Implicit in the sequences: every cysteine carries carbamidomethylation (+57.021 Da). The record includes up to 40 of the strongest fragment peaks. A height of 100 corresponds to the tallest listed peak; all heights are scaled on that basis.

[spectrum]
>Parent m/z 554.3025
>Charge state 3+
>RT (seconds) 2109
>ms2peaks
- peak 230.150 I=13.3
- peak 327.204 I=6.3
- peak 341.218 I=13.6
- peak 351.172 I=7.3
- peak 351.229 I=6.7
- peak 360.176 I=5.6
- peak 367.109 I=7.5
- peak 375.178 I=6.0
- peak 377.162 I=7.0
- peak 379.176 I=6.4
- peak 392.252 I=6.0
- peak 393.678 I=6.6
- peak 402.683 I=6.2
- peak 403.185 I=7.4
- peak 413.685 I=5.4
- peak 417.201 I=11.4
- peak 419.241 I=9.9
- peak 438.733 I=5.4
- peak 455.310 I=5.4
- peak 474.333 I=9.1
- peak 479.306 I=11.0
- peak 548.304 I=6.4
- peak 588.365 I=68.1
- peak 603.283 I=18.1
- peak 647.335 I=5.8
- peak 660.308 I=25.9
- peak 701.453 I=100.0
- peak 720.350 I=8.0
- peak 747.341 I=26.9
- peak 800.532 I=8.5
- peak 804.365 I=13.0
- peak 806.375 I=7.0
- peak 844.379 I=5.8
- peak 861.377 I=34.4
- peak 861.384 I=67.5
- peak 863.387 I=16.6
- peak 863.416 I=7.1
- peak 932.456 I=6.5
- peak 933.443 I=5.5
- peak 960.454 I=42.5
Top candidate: AYRPDGSGGVINLITK (confident, 99%)
Chemical formula: C73H121N21O23 | Precursor error: -5.3 ppm | Explained intensity: 71% | Backbone bonds with an ion: 8 of 15 | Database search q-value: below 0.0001
Peak assignments:
- 230.150: y2-H2O
- 327.204: int(VIN)
- 341.218: int(INL)
- 351.229: y6^2+
- 392.252: y7-NH3^2+
- 393.678: b8-H2O^2+
- 402.683: b8^2+
- 474.333: y4
- 548.304: precursor-H2O^3+
- 588.365: y5
- 603.283: b5
- 660.308: b6
- 701.453: y6
- 747.341: b7
- 800.532: y7
- 804.365: b8
- 861.384: b9
- 932.456: a10
- 960.454: b10

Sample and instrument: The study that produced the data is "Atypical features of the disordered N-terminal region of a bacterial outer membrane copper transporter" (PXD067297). The sample derives from Caulobacter vibrioides NA1000. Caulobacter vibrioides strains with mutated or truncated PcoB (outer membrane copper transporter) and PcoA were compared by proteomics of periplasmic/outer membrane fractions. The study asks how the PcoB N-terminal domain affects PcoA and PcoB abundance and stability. The sample: strain: NA1000; medium: PYE. Digestion of the proteins employed trypsin. These spectra were measured on timsTOF Pro.